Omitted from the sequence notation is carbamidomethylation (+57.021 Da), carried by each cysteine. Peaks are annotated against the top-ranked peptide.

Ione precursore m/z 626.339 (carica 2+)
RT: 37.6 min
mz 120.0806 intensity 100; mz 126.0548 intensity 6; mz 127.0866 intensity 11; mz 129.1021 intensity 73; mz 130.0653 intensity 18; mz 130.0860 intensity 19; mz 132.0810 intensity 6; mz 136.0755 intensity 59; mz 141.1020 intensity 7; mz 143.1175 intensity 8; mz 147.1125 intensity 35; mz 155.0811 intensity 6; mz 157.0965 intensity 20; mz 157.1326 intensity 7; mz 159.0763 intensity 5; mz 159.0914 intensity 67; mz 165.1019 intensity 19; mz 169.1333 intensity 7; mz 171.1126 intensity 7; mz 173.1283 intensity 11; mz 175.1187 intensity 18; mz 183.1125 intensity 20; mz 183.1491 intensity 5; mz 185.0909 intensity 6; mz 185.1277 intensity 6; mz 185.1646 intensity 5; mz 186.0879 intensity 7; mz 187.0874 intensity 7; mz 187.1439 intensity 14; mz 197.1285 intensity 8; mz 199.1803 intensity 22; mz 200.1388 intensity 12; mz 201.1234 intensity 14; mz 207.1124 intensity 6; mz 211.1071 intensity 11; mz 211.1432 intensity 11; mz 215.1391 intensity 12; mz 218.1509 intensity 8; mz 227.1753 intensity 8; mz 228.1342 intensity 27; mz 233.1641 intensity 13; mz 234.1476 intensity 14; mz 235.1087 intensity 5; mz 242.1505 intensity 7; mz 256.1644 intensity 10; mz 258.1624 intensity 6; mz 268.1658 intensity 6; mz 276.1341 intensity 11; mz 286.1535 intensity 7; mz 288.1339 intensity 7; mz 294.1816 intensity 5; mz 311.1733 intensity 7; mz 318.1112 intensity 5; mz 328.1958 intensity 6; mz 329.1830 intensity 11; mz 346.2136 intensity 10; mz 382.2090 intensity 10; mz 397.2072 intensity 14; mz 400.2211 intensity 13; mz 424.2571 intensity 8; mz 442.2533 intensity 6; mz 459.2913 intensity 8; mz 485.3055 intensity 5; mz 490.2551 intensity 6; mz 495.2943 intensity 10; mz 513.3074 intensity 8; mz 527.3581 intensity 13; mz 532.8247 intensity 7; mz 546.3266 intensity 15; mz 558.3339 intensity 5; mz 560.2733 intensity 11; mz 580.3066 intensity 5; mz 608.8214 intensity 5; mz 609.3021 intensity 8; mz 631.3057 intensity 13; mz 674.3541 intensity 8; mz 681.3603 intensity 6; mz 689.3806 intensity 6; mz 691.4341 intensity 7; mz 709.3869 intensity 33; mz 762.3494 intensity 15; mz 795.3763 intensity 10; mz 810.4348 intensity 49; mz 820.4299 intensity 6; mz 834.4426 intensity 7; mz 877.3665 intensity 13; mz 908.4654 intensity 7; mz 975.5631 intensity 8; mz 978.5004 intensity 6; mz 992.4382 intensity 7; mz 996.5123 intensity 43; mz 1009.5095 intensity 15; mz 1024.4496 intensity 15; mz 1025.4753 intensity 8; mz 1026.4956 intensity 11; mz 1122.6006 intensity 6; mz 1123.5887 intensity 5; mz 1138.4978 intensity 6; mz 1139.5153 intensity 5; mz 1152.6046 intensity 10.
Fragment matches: 129.1021 a2; 130.0860 y1-NH3; 136.0755 imm(Y); 147.1125 y1; 157.0965 b2; 159.0914 imm(W); 200.1388 y2-H2O; 201.1234 y2-NH3; 218.1509 y2; 256.1644 b3; 328.1958 y3-H2O; 329.1830 y3-NH3; 346.2136 y3; 397.2072 y7-NH3++; 400.2211 internal-SLQA; 459.2913 y4; 546.3266 y5; 709.3869 y6; 810.4348 y7; 978.5004 y8-H2O; 996.5123 y8; 1152.6046 y10
Likeliest peptide: VGVWTYSLQAK
Certainty: 99%
PTMs: none | Intensity explained: 40% | Residues the ladder does not order: none

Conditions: Enzyme used for proteolysis: trypsin. Instrument = Q Exactive HF; fragmentation = HCD.